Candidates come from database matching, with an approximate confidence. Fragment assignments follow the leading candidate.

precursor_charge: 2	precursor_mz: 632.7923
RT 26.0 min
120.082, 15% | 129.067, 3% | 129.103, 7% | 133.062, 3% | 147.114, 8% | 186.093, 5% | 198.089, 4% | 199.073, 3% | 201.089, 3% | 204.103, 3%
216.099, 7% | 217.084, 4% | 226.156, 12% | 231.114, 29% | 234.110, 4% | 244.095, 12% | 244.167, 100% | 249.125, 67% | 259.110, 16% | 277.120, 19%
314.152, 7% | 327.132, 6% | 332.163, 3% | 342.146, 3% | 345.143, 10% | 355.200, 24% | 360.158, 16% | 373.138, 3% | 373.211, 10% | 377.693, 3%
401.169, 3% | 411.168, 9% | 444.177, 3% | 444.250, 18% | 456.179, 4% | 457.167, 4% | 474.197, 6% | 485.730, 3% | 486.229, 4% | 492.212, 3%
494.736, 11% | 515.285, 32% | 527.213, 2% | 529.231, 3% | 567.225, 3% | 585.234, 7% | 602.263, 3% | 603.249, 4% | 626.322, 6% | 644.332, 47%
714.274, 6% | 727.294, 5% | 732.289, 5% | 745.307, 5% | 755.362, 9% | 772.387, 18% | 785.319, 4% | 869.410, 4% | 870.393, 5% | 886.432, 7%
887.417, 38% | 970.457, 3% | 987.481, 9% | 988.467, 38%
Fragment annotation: y1 +K = 147.114, y2 +P = 244.167, y3 +E = 373.211, y4 +A = 444.250, y5 +A = 515.285, y6 +E = 644.332, y7 +Q = 772.387, y8 +N(deam) = 887.417, y9 +T = 988.467, y9++ = 494.736, b2 +EF = 277.120, y1-H2O = 129.103, y2-H2O = 226.156, y3-H2O = 355.200, y6-H2O = 626.322, y6-NH3++ = 314.152, y7-NH3 = 755.362, y7-H2O++ = 377.693, y8-H2O = 869.410, y8-NH3 = 870.393, y9-H2O = 970.457, y9-H2O++ = 485.730, b2-H2O = 259.110, b3-H2O = 360.158, b5-H2O = 603.249, b6-H2O = 732.289, a2 = 249.125, int. TN(deam)-H2O = 199.073, int. EA = 201.089, int. N(deam)Q-CO = 216.099, int. TN(deam) = 217.084, int. N(deam)Q = 244.095, int. TN(deam)Q-H2O = 327.132, int. TN(deam)Q = 345.143, int. N(deam)QE = 373.138, int. EAAE = 401.169, int. N(deam)QEA = 444.177, int. FTN(deam)Q = 492.212, F immonium = 120.082
Peptide candidates:
* EFTN(deam)QEAAEPK	70%
* EFTNQ(deam)EAAEPK	30%
The site of the modification is ambiguous.
Source protein: Leucine-rich repeat flightless-interacting protein 1 (LRRFIP1, Q32MZ4) | Location: 475-485 | Organism: Homo sapiens | Observed mass: 1263.570 Da

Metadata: Origin (species): Homo sapiens. Proteins were subjected to digestion with trypsin. Fragmentation was carried out by HCD.